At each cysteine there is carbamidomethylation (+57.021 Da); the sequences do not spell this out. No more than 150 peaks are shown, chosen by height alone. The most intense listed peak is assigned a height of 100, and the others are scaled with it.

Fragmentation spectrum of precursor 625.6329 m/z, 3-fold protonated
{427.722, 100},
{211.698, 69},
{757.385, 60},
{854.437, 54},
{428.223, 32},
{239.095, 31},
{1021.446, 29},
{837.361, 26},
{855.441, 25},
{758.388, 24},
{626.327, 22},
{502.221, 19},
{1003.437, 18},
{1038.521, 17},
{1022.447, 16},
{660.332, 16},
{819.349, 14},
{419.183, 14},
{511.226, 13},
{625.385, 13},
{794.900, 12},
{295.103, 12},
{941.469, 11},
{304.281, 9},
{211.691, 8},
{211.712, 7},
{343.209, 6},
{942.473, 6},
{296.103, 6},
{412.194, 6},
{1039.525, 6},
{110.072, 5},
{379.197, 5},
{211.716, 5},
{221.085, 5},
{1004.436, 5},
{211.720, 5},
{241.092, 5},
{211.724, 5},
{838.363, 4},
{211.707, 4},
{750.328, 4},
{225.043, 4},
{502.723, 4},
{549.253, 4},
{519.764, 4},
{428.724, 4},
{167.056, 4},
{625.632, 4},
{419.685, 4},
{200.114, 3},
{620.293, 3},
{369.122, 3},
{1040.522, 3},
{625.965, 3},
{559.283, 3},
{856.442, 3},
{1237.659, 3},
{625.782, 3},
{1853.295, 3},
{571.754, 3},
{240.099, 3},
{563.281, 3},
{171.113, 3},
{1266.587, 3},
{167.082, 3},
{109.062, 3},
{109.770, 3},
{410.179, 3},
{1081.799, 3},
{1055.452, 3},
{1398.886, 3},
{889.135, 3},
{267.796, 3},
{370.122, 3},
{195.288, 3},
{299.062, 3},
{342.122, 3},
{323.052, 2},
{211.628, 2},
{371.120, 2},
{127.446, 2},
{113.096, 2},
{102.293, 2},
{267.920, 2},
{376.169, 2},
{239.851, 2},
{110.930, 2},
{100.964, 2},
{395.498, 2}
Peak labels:
y(3) +PAR	343.209
y(5) +SE	559.283
y(6) +T	660.332
y(7) +P	757.385
y(7)++	379.197
y(8) +P	854.437
y(8)++	427.722
y(9) +S	941.469
y(10) +P	1038.521
y(10)++	519.764
y(11)++ +S	563.281
b(1) +[Carbamyl]-R	200.114
b(3) +PD	412.194
b(4) +H	549.253
b(7) +SGG	750.328
b(8) +S	837.361
b(8)++	419.183
b(10) +PS	1021.446
b(10)++	511.226
b(8)-H2O	819.349
b(8)-H2O++	410.179
b(10)-H2O	1003.437
b(10)-H2O++	502.221
precursor+++	625.632
Imm-H	110.072
b(8)++ isotope	419.685
y(8)++ isotope	428.223
y(8)++ 2nd isotope	428.724
b(10)-H2O++ isotope	502.723
precursor+++ isotope	625.965
y(7) isotope	758.388
b(8) isotope	838.363
y(8) isotope	855.441
y(8) 2nd isotope	856.442
y(9) isotope	942.473
b(10)-H2O isotope	1004.436
b(10) isotope	1022.447
y(10) isotope	1039.525
y(10) 2nd isotope	1040.522
Interpretation: [Carbamyl]-RPDHSGGSPSPPTSEPAR
Match confidence: 99%
Chemical formula: C76H119N27O29 | Calculated monoisotopic mass: 1873.8667 Da | Intensity explained: 65% | Backbone bonds with an ion: 11 of 17 | Taxon: Homo sapiens | Residues the ladder does not order: P2-D3, S5-G7, S14-E15, P16-R18

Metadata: Species sampled: Homo sapiens. The study maps SUMOylation sites across the human proteome with a K0-SUMO enrichment strategy and examines co-modification with phosphorylation. U2OS cells were analysed in four replicates under control conditions and, as indicated by the CI label, after inhibition of cyclin-dependent kinases. Each sample was measured unfractionated and as seven fractions. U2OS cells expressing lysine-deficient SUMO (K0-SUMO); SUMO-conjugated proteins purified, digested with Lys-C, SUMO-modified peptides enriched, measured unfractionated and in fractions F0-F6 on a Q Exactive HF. Sample details: strain: U2OS; material: cells; extract: SUMO-modified peptides enriched; method: Q Exactive HF, fractionated; fraction: fraction 2. Which fragmentation method? HCD.